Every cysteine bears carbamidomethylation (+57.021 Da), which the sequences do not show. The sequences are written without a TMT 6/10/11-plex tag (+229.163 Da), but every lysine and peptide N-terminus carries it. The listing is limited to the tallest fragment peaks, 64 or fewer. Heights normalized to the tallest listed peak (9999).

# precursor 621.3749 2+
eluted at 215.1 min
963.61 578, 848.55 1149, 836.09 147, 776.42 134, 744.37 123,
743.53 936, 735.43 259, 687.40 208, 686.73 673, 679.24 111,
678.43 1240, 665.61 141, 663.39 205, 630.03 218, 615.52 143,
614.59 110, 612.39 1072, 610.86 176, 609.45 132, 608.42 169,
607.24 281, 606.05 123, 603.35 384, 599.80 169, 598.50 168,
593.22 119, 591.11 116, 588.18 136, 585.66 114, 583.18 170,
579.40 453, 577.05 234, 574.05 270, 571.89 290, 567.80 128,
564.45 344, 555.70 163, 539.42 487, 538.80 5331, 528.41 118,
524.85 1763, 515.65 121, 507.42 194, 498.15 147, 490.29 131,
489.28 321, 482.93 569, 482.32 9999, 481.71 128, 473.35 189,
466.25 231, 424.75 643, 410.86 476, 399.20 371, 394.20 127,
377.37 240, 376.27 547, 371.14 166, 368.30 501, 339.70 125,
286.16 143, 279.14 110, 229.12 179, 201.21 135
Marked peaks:
  564.45 y(5)
  663.39 y(6) +V
  466.25 b(2) +VH
  579.40 b(3) +L
  678.43 b(4) +V
  735.43 b(5) +G
  848.55 b(6) +I
  424.75 b(6)²⁺
  963.61 b(7) +D
  482.32 b(7)²⁺
  538.80 b(8)²⁺ +I
  376.27 y(3)-H2O
  489.28 y(4)-H2O
  612.39 prec-H2O²⁺
  490.29 y(4)-H2O iso1
  679.24 b(4) iso1
Putative peptide: VHLVGIDIF, confident, 99%
Modified residues: only the fixed ones
Calculated monoisotopic mass: 1240.7382 Da
Mass error: -2.4 ppm
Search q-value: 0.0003
Neutral mass: 1240.735 Da
Specificity: one end was not made by the enzyme
Residues the ladder does not order: V1-H2

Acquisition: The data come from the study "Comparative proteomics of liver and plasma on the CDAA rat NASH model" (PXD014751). In terms of species, the sample is from Rattus norvegicus. Recorded for this sample: strain: Han Wistar (RjHan:WI); time: 12 weeks on diet; diet: CDAA and CSAA animals mixed in one TMT plex. Protease: trypsin. Recorded with CID fragmentation (instrument: Orbitrap Fusion Lumos). Expect fragment mass errors of up to 0.5 m/z.